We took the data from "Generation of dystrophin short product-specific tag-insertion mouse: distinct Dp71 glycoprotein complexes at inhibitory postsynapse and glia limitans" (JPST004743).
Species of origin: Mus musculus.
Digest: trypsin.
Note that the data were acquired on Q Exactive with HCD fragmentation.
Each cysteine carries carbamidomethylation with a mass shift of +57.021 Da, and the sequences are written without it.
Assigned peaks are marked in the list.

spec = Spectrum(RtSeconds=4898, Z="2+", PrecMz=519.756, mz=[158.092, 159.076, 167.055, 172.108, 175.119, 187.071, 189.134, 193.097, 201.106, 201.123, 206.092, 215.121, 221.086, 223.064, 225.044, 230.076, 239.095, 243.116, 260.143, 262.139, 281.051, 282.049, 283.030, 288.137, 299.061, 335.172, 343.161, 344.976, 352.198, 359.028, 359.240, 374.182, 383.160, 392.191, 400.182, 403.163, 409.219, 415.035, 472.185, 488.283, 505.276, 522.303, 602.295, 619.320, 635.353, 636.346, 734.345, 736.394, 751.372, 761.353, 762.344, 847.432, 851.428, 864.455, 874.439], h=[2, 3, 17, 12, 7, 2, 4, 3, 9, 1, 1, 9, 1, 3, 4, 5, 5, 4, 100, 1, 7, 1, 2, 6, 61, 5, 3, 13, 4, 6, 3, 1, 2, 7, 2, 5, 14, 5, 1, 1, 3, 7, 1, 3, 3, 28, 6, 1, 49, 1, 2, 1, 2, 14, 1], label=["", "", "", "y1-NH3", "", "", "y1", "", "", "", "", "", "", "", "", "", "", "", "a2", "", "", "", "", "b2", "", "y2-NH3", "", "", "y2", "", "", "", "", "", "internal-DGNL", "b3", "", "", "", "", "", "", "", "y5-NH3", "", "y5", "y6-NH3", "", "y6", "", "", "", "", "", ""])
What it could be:
  WTDGNLYR[Methyl] (confidence 80%)
  WTDNGLYR[Methyl] (confidence 5%)
Precursor neutral mass: 1037.497 Da